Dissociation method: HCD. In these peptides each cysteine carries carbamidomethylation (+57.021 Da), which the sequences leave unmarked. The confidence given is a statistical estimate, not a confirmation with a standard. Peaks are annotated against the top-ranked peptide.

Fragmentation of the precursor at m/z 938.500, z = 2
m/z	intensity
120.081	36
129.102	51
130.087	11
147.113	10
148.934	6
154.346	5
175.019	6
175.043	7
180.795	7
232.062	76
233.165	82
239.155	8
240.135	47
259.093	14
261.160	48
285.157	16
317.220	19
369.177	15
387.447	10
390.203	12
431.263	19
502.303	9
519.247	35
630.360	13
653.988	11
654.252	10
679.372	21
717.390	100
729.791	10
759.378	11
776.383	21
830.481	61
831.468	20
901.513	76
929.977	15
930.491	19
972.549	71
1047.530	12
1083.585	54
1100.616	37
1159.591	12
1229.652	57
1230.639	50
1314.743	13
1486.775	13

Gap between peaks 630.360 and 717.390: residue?
It works out to 87.030, which fits serine (S) (residue mass 87.032).

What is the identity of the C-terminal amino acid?
Residue: lysine (K).

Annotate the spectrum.
Imm-F at 120.081; y1-18 at 129.102; y1-17 at 130.087; y1 at 147.113; a2 at 233.165; EE internal at 259.093; b2 at 261.160; NGI internal at 285.157; y3 at 317.220; b3 at 390.203; y4 at 431.263; y5 at 502.303; b4 at 519.247; y6 at 630.360; y13^2 at 679.372; y7 at 717.390; b6 at 776.383; y8 at 830.481; y9 at 901.513; p-17^2 at 929.977; y10 at 972.549; y11-17 at 1083.585; y11 at 1100.616; b10 at 1159.591; y12 at 1229.652

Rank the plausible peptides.
FLEEKEQAALSQANGIK, almost certain, 99%

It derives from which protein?
Tripartite motif-containing protein 16-like protein (TRIM16L, Q309B1), residues 20 to 36 (not unique: other genes encoding it, 1).

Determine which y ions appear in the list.
y1, y3, y4, y5, y6, y7, y8, y9, y10, y11, y12 and y13.

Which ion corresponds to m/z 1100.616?
The annotation at m/z 1100.616 is y11, which stands for the last 11 residues (QAALSQANGIK), charge 1+.

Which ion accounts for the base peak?
m/z 717.390 = y7; the last 7 residues (SQANGIK), charge 1+.